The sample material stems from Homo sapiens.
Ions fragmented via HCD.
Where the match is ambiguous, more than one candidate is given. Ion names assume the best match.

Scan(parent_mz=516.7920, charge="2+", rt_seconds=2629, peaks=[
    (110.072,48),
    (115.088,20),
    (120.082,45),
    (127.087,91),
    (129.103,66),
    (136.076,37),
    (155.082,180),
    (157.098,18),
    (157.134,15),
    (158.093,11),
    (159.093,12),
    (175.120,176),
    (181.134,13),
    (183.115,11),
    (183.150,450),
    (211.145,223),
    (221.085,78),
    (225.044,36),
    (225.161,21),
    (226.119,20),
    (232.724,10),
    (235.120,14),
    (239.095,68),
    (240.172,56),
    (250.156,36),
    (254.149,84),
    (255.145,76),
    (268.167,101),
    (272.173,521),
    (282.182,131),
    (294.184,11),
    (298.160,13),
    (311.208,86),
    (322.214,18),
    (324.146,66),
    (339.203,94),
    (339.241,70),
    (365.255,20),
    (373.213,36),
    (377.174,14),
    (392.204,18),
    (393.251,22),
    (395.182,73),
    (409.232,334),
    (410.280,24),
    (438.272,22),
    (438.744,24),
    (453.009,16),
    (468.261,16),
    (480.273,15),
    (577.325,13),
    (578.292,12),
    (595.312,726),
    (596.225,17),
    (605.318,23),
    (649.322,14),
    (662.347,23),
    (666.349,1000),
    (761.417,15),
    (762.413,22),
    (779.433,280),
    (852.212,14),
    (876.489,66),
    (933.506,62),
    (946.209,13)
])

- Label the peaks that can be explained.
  {"110.072": "imm. H", "127.087": "internal-GP-CO", "129.103": "a2", "155.082": "internal-GP", "157.098": "b2", "158.093": "y1-NH3", "159.093": "imm. W", "175.120": "y1", "183.150": "internal-PL-CO", "211.145": "internal-PL", "235.120": "internal-HP", "254.149": "b3", "255.145": "y2-NH3", "268.167": "internal-GPL", "272.173": "y2", "282.182": "internal-PLA", "298.160": "y4++", "324.146": "internal-WH", "339.203": "internal-GPLA", "392.204": "y3-NH3", "395.182": "internal-AWH", "409.232": "y3", "410.280": "a5", "438.272": "b5", "438.744": "y7++", "468.261": "internal-PLAW", "595.312": "y4", "605.318": "internal-PLAWH", "649.322": "y5-NH3", "666.349": "y5", "761.417": "b7", "762.413": "y6-NH3", "779.433": "y6", "876.489": "y7", "933.506": "y8"}

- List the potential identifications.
  - VGPLAWHPR | 0.99

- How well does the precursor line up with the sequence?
  Expected m/z 516.7905; deviation +2.9 ppm.

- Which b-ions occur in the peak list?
  b2, b3, b5 and b7.